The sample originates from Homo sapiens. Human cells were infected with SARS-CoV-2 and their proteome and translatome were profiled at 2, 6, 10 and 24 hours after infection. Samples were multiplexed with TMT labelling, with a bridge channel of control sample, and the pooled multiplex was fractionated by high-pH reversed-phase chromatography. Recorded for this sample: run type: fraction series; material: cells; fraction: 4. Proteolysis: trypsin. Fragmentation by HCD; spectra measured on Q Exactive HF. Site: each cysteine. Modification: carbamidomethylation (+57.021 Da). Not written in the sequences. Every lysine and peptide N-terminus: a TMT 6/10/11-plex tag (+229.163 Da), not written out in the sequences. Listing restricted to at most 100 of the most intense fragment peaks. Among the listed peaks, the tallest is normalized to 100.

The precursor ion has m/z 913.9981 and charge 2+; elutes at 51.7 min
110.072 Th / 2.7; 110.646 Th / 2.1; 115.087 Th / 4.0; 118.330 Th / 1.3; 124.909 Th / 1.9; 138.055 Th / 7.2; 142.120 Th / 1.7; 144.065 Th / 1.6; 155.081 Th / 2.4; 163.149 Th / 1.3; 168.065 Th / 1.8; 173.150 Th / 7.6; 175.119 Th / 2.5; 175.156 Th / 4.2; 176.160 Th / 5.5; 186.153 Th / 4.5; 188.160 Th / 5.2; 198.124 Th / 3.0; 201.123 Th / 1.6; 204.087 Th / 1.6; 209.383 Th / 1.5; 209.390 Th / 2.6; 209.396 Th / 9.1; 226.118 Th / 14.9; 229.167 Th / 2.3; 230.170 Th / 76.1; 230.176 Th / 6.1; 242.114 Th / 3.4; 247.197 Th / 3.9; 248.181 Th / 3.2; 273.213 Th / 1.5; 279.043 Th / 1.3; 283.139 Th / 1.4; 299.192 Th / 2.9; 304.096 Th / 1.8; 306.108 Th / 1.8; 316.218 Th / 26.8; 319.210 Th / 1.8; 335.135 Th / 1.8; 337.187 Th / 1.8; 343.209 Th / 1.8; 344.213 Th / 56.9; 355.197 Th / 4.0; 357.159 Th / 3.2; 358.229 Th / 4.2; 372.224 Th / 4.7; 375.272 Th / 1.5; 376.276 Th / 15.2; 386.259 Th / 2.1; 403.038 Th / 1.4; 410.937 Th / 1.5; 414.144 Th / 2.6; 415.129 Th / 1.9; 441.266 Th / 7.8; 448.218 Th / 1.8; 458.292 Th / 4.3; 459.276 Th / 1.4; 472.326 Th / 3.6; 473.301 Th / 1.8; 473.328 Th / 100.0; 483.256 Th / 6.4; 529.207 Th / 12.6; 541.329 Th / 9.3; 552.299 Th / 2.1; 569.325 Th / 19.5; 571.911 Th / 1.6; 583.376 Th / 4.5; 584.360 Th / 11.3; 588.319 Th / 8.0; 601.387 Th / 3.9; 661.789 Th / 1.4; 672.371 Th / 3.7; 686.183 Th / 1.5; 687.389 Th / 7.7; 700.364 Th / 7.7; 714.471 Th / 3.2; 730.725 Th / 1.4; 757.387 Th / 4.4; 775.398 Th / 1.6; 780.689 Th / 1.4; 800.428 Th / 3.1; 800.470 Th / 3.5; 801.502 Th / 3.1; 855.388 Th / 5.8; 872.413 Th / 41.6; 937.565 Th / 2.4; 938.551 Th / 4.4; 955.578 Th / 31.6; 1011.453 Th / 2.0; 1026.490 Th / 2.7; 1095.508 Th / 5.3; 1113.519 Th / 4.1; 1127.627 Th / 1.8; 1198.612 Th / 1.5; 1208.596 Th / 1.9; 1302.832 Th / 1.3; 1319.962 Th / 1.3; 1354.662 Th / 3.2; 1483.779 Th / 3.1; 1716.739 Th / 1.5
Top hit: NPQMGDPGSLQPK - almost certain, 99%
Chemical formula: C73[13C]8H133N19[15N]2O24S
Share of listed intensity explained: 75%
Bond coverage: 11 of 12
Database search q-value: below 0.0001
Source protein: Formin-binding protein 1-like (FNBP1L, Q5T0N5)
Residues: 438-450
Measured neutral mass: 1825.982 Da
Residues whose order the peaks leave open: P7-G8
Assigned peaks: [(155.081, "internal PG"), (198.124, "internal PQ-CO"), (201.123, "internal SL"), (226.118, "internal PQ"), (230.170, "whole tag"), (242.114, "internal PGS"), (304.096, "internal MGD"), (316.218, "a1"), (344.213, "b1"), (355.197, "internal PGSL"), (357.159, "internal PQM"), (376.276, "y1"), (441.266, "b2"), (473.328, "y2"), (483.256, "internal PGSLQ"), (529.207, "internal PQMGD"), (541.329, "a3"), (552.299, "b3-NH3"), (569.325, "b3"), (583.376, "y3-H2O"), (584.360, "y3-NH3"), (601.387, "y3"), (672.371, "a4"), (700.364, "b4"), (714.471, "y4"), (757.387, "b5"), (801.502, "y5"), (855.388, "b6-NH3"), (872.413, "b6"), (937.565, "y7-H2O"), (938.551, "y7-NH3"), (955.578, "y7"), (1026.490, "b8"), (1095.508, "b9-H2O"), (1113.519, "b9"), (1127.627, "y9"), (1208.596, "b10-H2O"), (1354.662, "b11"), (1483.779, "y12")]